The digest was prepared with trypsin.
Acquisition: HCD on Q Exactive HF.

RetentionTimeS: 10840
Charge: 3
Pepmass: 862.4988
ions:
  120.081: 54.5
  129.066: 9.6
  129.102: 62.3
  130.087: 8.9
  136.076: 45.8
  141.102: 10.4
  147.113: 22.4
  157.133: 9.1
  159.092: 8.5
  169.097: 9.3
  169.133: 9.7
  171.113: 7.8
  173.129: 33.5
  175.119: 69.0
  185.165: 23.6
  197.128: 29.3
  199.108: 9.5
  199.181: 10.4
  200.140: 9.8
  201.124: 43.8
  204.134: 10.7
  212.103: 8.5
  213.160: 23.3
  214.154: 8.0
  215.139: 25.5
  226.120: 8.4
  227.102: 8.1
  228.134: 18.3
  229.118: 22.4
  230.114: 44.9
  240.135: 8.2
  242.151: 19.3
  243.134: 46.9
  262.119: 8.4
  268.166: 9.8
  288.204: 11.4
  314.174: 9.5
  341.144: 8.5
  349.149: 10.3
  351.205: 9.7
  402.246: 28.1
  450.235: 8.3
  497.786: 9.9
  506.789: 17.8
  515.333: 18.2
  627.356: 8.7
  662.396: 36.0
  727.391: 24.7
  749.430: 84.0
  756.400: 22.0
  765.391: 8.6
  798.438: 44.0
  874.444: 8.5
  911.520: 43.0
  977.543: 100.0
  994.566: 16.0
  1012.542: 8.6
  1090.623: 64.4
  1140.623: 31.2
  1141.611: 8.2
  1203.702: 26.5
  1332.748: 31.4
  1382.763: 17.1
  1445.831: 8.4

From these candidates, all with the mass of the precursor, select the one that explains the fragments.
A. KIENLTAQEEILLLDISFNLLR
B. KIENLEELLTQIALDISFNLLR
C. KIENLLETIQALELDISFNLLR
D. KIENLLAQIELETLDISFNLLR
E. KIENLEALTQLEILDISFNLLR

The answer is E. Count of matched b and y ions: 10 for A, 9 for B, 10 for C, 8 for D and 18 for E.

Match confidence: confident
Identified fragments: 120.081 [imm F], 173.129 [internal-IS-CO], 175.119 [y1], 197.128 [internal-LT-H2O], 200.140 [internal-NL-CO], 201.124 [internal-IS], 212.103 [internal-TQ-H2O], 214.154 [internal-QL-CO], 215.139 [internal-LT], 228.134 [internal-NL], 229.118 [internal-LD], 230.114 [internal-TQ], 242.151 [internal-QL], 243.134 [internal-IE], 262.119 [internal-FN], 288.204 [y2], 349.149 [internal-SFN], 497.786 [b9-H2O++], 506.789 [b9++], 515.333 [y4], 627.356 [b11++], 662.396 [y5], 727.391 [b6], 749.430 [y6], 798.438 [b7], 911.520 [b8], 977.543 [y8], 994.566 [y17++], 1090.623 [y9], 1140.623 [b10], 1203.702 [y10], 1332.748 [y11], 1382.763 [b12], 1445.831 [y12]